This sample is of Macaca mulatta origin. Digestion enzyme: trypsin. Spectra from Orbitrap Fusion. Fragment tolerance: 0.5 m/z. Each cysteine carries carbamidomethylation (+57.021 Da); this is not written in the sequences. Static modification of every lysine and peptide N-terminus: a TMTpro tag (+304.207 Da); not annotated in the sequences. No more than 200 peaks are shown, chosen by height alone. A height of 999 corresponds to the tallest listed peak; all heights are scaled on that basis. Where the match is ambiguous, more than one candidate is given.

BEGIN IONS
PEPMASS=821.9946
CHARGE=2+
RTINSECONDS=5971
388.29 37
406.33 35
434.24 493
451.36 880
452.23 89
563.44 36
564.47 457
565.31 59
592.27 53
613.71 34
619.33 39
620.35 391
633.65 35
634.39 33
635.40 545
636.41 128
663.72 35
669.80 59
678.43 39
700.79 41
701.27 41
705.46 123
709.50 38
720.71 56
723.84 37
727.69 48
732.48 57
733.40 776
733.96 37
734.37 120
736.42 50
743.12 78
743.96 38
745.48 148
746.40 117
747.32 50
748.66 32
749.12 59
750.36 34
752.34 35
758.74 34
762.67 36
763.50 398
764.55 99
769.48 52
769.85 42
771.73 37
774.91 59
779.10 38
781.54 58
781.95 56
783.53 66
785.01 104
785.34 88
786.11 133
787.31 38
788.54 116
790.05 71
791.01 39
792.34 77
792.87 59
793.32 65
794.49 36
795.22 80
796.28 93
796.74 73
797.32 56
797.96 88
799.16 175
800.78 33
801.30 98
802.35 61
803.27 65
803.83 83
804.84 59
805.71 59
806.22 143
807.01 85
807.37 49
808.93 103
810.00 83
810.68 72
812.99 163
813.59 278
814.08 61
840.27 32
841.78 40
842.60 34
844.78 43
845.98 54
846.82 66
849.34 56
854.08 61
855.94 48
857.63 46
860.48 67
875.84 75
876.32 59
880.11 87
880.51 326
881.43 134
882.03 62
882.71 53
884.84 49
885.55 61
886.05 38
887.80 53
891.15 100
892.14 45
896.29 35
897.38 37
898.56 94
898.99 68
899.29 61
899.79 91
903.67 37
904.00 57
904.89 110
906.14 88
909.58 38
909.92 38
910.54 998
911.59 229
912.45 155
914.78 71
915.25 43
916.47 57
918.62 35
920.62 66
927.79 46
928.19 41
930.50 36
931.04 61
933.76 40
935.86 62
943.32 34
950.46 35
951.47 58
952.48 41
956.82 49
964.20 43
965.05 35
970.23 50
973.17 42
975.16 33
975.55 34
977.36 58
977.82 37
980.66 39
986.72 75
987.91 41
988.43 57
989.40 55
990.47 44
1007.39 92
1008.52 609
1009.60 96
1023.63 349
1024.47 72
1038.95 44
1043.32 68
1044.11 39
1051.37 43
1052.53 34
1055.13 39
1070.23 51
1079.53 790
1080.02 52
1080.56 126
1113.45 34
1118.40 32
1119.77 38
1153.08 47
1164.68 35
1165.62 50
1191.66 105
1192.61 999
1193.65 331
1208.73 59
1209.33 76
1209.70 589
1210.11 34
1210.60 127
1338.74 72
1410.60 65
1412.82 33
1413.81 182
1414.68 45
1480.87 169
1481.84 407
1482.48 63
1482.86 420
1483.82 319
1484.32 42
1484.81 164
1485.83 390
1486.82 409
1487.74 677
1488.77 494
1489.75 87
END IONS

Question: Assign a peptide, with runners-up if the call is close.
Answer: EWIFQAIK (0.99)

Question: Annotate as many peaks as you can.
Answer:
406.33 a1
434.24 b1
451.36 y1
452.23 y1 iso1
564.47 y2
565.31 y2 iso1
592.27 a2
620.35 b2
635.40 y3
636.41 y3 iso1
705.46 a3
733.40 b3
745.48 y4-18
763.50 y4
764.55 y4 iso1
812.99 precursor-18^2
880.51 b4
881.43 b4 iso1
910.54 y5
911.59 y5 iso1
1008.52 b5
1009.60 b5 iso1
1023.63 y6
1024.47 y6 iso1
1079.53 b6
1191.66 y7-18
1192.61 b7
1193.65 b7 iso1
1209.70 y7